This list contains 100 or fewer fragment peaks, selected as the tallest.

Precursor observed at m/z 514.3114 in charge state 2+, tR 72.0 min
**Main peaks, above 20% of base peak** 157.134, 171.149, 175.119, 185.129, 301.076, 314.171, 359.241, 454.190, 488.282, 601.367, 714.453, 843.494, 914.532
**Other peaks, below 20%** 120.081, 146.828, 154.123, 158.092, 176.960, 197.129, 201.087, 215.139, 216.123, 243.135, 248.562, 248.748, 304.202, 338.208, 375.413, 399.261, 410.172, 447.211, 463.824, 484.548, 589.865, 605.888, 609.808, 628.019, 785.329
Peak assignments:
175.119: y1 +R
359.241: y3 +AL
488.282: y4 +E
601.367: y5 +L
714.453: y6 +I
843.494: y7 +E
914.532: y8 +A
185.129: b2 +LA
314.171: b3 +E
158.092: y1-NH3
157.134: a2
201.087: internal AE
215.139: internal EI-CO
243.135: internal EI
Leading candidate: LAEILEALR - confident, 99%
PTMs: none | Chemical formula: C46H82N12O14 | Precursor mass error: +0.9 ppm | Intensity explained: 70% | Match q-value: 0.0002 | Stretches of unproven order: A7-L8

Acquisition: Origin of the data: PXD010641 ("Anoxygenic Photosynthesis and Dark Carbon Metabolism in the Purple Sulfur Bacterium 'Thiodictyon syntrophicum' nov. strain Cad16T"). Biological source: Candidatus Thiodictyon syntrophicum str. Cad16. Conditions of this sample: strain: Cad16T; genome: GCA_002813775.1; material: cells from in situ dialysis bag culture; medium: autotrophic Pfennig's medium II; setting: Lake Cadagno chemocline, in situ. Protease used: trypsin. MS/MS on Q Exactive, fragmentation by HCD.